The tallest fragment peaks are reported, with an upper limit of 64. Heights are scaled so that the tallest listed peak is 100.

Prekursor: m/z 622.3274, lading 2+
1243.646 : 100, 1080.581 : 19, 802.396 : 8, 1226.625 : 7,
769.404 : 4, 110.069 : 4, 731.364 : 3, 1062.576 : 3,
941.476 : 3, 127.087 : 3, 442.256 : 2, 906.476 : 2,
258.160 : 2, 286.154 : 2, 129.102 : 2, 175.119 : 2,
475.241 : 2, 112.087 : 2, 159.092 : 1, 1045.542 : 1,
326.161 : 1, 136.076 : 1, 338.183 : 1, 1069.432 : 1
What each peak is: 1243.646 = precursor, 802.396 = y7, 769.404 = b7, 110.069 = immonium H, 731.364 = y6, 1062.576 = b9, 941.476 = y8-NH3, 442.256 = b3, 906.476 = b8, 258.160 = a2, 286.154 = b2, 475.241 = y3, 112.087 = immonium R-NH3, 159.092 = immonium W, 1045.542 = b9-NH3, 136.076 = immonium Y, 338.183 = y2
Leading candidate: VWRAAANHRY
Posterior probability: 0.99
Close rivals: none close
Modifications: none
Formula: C56H82N20O13
Mass error: +2.6 ppm
Cleavages seen: 6 of 9
Protein: Bromodomain-containing protein 8 (BRD8, Q9H0E9)
Precursor neutral mass: 1242.640 Da

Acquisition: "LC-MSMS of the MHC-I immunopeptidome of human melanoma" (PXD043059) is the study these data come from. The sample originates from Homo sapiens. Recorded for this sample: extract: MHC class I immunoprecipitated peptides. The peptides were analyzed without enzymatic digestion. Data were collected on orbitrap.